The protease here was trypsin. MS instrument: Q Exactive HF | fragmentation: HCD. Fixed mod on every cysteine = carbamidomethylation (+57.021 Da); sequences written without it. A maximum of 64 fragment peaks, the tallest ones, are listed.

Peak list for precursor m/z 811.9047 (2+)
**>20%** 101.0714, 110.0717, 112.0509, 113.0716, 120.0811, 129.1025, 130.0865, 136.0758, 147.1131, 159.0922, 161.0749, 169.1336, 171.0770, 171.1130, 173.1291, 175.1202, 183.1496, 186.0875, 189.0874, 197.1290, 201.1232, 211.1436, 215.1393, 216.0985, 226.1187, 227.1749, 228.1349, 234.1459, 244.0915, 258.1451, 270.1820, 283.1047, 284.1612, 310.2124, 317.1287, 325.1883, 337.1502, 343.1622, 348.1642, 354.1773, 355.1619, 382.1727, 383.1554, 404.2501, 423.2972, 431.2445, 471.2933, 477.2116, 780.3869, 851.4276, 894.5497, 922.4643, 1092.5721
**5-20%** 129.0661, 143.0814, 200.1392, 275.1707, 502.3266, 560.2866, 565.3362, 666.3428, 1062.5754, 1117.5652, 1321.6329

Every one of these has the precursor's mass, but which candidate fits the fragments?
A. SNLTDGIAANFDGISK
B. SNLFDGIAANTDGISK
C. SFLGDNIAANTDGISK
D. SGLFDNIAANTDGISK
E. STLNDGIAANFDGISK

The answer is E.

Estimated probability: 99%
Explained peaks: {"y1": 147.1131, "y2": 234.1459, "y4": 404.2501, "y6": 666.3428, "y7": 780.3869, "y8": 851.4276, "y9": 922.4643, "y11": 1092.5721, "y13": 1321.6329, "b2": 189.0874, "y1-H2O": 129.1025, "y1-NH3": 130.0865, "b2-H2O": 171.0770, "b3-H2O": 284.1612, "GIS internal": 258.1451, "LND internal": 343.1622, "Imm-F": 120.0811}